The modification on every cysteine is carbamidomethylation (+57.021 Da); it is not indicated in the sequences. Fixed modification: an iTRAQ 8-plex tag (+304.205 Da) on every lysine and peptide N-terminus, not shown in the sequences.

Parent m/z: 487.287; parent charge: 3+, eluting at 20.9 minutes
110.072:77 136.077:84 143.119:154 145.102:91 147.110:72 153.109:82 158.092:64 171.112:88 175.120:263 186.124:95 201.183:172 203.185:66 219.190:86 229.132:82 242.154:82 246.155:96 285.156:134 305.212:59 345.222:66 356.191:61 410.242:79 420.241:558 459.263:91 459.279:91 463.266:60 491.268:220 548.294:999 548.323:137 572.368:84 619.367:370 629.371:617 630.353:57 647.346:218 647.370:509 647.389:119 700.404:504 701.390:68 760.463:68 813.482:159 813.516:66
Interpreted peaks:
175.120 → y(1) +R
246.155 → y(2) +A
345.222 → y(3) +V
459.263 → y(4) +N
629.371 → y(6) +GL
700.404 → y(7) +A
813.482 → y(8) +I
420.241 → b(1) +D
491.268 → b(2) +A
548.294 → b(3) +G
647.370 → b(4) +V
760.463 → b(5) +I
158.092 → y(1)-NH3
229.132 → y(2)-NH3
619.367 → a(4)
143.119 → internal GL-CO
171.112 → internal GL
285.156 → internal GLN
356.191 → internal AGLN
305.212 → whole tag
Shortlist:
1) DAGVIAGLNVAR (0.99)
Calculated mass: 1458.8461 Da
Share of listed intensity explained: 73%
Bond coverage: 10 of 11
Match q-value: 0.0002
Measured neutral mass: 1458.839 Da
Order not fixed by the main ion series: G7-L8

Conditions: Derived from Arachis hypogaea. Experimental condition: run type: fraction series; material: shell; extract: high-pH reversed-phase peptide fraction; itraq channels: mixed treatment conditions. The peptides result from digestion with trypsin. Spectrometer: TripleTOF 5600.